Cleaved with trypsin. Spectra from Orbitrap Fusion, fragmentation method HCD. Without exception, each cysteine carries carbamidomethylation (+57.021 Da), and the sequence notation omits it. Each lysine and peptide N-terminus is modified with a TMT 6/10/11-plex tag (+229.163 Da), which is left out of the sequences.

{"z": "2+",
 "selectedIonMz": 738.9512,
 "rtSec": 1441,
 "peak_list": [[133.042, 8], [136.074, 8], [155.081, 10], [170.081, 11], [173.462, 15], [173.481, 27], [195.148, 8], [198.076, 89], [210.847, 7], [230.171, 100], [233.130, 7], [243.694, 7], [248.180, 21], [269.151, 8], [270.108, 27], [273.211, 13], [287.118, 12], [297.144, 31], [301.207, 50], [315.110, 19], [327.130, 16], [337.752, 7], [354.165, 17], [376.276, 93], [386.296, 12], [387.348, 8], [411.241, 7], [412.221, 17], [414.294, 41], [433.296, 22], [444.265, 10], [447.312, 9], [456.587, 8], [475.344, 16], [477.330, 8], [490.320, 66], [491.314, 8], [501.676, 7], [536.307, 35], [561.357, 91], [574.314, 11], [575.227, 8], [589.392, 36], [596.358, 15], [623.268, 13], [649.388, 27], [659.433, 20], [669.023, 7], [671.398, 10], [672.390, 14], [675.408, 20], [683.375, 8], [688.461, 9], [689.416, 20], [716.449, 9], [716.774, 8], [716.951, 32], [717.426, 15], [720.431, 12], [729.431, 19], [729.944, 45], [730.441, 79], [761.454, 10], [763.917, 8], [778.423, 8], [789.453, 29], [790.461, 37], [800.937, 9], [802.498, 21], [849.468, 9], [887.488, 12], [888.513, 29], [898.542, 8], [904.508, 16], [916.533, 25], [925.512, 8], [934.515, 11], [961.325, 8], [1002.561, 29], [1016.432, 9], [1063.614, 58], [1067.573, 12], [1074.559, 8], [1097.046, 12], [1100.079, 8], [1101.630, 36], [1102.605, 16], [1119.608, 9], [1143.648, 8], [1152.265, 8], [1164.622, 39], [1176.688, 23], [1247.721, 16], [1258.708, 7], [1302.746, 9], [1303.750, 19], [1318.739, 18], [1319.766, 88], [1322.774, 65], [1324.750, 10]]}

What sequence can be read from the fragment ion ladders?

Precursor: m/z 738.9512; charge: 2+; neutral mass: 1475.888 Da.

y-ion ladder, read starting at the C-terminus, from H2O plus a proton (19.018):
y1 376.276: +357.258 = K(+229.16)
y2 475.344: +99.068 = V
y3 589.392: +114.048 = N
y4 688.461: +99.069 = V
y5 802.498: +114.037 = N
y6 916.533: +114.035 = N
y7 1063.614: +147.081 = F
y8 1176.688: +113.074 = L/I
From the final y ion to the whole peptide (MH+): 300.21 = A with the terminal +229.16

Start at 1.007 (a proton) and follow the b series from the N-terminus:
b1 301.207: +300.200 = A with the terminal +229.16
b2 414.294: +113.087 = L/I
b3 561.357: +147.063 = F
b4 675.408: +114.051 = N
b5 789.453: +114.045 = N
b6 888.513: +99.060 = V
b7 1002.561: +114.048 = N
b8 1101.630: +99.069 = V
Going from the last b ion to the whole peptide (MH+ minus water): 357.25 = K(+229.16)

Matched to AIFNNVNVK, 1475.887 Da calc. Note that the steps do not separate L from I.

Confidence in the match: 99%
Assigned peaks: whole tag at 230.171 | a_1 at 273.211 | b_1 at 301.207 | y_1 at 376.276 | a_2 at 386.296 | b_2 at 414.294 | y_2 at 475.344 | b_3 at 561.357 | y_3 at 589.392 | b_4 at 675.408 | y_4 at 688.461 | p-18^2 at 729.944 | p-17^2 at 730.441 | a_5 at 761.454 | b_5 at 789.453 | y_5 at 802.498 | b_6 at 888.513 | y_6 at 916.533 | b_7 at 1002.561 | y_7 at 1063.614 | b_8 at 1101.630 | y_8 at 1176.688